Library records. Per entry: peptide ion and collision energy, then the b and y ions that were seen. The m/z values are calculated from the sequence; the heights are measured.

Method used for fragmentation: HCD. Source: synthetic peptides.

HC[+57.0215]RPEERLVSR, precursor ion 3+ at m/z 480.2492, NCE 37
-----
m/z=175.119, I=28 (y1)
m/z=227.603, I=2 (b3++)
m/z=262.151, I=8 (y2)
m/z=298.097, I=14 (b2)
m/z=315.706, I=27 (y5++)
m/z=340.650, I=2 (b5++)
m/z=361.219, I=15 (y3)
m/z=380.227, I=100 (y6++)
m/z=405.172, I=2 (b6++)
m/z=444.749, I=1 (y7++)
m/z=454.198, I=6 (b3)
m/z=474.303, I=27 (y4)
m/z=483.222, I=10 (b7++)
m/z=493.275, I=35 (y8++)
m/z=539.764, I=2 (b8++)
m/z=551.251, I=2 (b4)
m/z=571.325, I=3 (y9++)
m/z=589.298, I=5 (b9++)
m/z=632.814, I=5 (b10++)
m/z=651.341, I=5 (y10++)
m/z=680.293, I=28 (b5)
m/z=809.336, I=4 (b6)
m/z=985.543, I=1 (y8)
-----

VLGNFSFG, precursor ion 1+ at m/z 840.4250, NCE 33
-----
m/z=213.160, I=100 (b2)
m/z=223.108, I=57 (y2)
m/z=270.181, I=40 (b3)
m/z=310.140, I=20 (y3)
m/z=384.224, I=77 (b4)
m/z=457.208, I=16 (y4)
m/z=531.293, I=70 (b5)
m/z=571.251, I=6 (y5)
m/z=618.325, I=19 (b6)
m/z=628.273, I=7 (y6)
m/z=741.357, I=7 (y7)
m/z=765.393, I=10 (b7)
-----

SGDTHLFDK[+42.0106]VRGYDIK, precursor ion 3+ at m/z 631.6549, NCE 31
-----
m/z=145.061, I=2 (b2)
m/z=147.113, I=23 (y1)
m/z=260.088, I=5 (b3)
m/z=260.197, I=56 (y2)
m/z=361.135, I=2 (b4)
m/z=498.194, I=13 (b5)
m/z=510.795, I=4 (y8++)
m/z=568.309, I=2 (y9++)
m/z=611.278, I=13 (b6)
m/z=641.843, I=9 (y10++)
m/z=649.828, I=3 (b11++)
m/z=678.339, I=2 (b12++)
m/z=698.385, I=13 (y11++)
m/z=758.347, I=3 (b7)
m/z=759.870, I=3 (b13++)
m/z=766.915, I=9 (y12++)
m/z=817.384, I=100 (b14++)
m/z=873.374, I=5 (b8)
m/z=873.926, I=4 (b15++)
m/z=874.952, I=2 (y14++)
m/z=1043.479, I=2 (b9)
m/z=1135.611, I=2 (y9)
m/z=1142.548, I=2 (b10)
m/z=1282.679, I=2 (y10)
-----

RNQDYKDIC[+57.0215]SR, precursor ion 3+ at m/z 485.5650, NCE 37
-----
m/z=175.119, I=15 (y1)
m/z=262.151, I=14 (y2)
m/z=268.136, I=4 (y4++)
m/z=389.697, I=2 (y6++)
m/z=399.210, I=2 (b3)
m/z=422.182, I=62 (y3)
m/z=514.237, I=9 (b4)
m/z=517.257, I=2 (b8++)
m/z=535.266, I=62 (y4)
m/z=650.293, I=100 (y5)
m/z=677.300, I=2 (b5)
m/z=778.388, I=4 (y6)
m/z=805.395, I=4 (b6)
m/z=920.422, I=9 (b7)
-----

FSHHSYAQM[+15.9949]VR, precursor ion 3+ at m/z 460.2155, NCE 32
-----
m/z=175.119, I=50 (y1)
m/z=235.108, I=21 (b2)
m/z=255.116, I=8 (b4++)
m/z=274.187, I=27 (y2)
m/z=298.632, I=29 (b5++)
m/z=310.663, I=5 (y5++)
m/z=372.167, I=26 (b3)
m/z=380.164, I=26 (b6++)
m/z=392.195, I=4 (y6++)
m/z=415.683, I=18 (b7++)
m/z=421.223, I=56 (y3)
m/z=479.712, I=11 (b8++)
m/z=504.240, I=60 (y8++)
m/z=509.226, I=21 (b4)
m/z=549.281, I=79 (y4)
m/z=553.230, I=4 (b9++)
m/z=572.769, I=26 (y9++)
m/z=596.258, I=43 (b5)
m/z=616.285, I=44 (y10++)
m/z=620.318, I=100 (y5)
m/z=759.321, I=11 (b6)
m/z=783.382, I=29 (y6)
m/z=830.358, I=14 (b7)
m/z=870.414, I=50 (y7)
m/z=1007.473, I=29 (y8)
-----